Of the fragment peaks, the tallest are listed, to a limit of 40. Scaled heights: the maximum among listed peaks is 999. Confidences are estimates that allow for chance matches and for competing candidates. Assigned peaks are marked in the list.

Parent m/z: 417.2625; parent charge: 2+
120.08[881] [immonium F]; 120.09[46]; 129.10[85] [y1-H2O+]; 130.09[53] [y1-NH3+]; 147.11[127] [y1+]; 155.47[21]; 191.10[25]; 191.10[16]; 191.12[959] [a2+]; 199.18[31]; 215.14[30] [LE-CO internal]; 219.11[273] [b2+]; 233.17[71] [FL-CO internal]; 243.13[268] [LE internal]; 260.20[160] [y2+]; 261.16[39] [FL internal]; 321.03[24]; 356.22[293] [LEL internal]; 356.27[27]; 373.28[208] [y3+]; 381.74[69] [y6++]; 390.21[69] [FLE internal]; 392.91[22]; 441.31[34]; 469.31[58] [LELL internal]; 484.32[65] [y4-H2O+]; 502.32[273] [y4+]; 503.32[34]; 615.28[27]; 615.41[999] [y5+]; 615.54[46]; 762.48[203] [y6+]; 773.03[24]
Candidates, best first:
#1 AFLELLK, 99%
Precursor mass error: +5.5 ppm
Matched intensity: 93%
Observed mass: 832.510 Da
Order not shown by the fragments: none

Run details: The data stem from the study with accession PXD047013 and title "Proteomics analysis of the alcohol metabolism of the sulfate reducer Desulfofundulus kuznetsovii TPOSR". The material is from Desulfofundulus sp. TPOSR. Recorded for this sample: strain: TPOSR (DSM 110707); genome: GCF_011393055.1; material: cells; treatment: lactate (20 mM) as electron donor; time: mid-exponential phase. Digestion: trypsin. Instrument used: Orbitrap Exploris 480. Fragmentation used: HCD.